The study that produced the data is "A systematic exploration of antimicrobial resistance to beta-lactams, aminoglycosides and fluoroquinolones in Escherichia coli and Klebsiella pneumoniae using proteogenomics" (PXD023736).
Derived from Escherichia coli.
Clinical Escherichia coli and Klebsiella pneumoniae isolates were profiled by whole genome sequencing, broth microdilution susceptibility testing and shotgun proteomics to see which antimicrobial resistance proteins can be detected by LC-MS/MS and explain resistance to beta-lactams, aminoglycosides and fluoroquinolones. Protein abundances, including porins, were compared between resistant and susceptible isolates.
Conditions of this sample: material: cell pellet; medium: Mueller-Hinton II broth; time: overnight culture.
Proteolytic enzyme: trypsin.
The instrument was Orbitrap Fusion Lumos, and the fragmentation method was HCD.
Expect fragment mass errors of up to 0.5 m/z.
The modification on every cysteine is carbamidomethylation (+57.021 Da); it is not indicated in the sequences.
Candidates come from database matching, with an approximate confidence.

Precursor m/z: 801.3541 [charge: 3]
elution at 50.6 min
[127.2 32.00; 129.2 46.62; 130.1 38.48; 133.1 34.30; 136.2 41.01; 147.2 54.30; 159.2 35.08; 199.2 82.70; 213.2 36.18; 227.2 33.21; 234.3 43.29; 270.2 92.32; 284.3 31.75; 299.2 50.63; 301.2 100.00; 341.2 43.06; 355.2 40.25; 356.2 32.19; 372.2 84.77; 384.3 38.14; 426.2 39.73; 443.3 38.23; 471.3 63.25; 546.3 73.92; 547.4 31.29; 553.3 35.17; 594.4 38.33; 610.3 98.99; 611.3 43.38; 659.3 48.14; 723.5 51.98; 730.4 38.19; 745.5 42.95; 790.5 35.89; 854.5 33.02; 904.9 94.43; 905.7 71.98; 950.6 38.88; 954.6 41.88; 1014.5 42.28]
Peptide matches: {"N[Deamidated]GQAVGTNTIGSSEACMLGGM[Oxidation]AMK": 0.70, "N[Deamidated]GQAVGTNTIGSSEACMLGGMAM[Oxidation]K": 0.20}
Too few site-determining ions to place the modification firmly.
Precursor neutral mass: 2401.040 Da
Peak labels (first sequence): y1 147.2, y5 553.3, y6 610.3, y8 854.5, b3 301.2, b4 372.2, b5 471.3, b14++ 659.3, y1-H2O 129.2, y7 or y14++ 723.5, y9 or b11 1014.5, y6 13C 611.3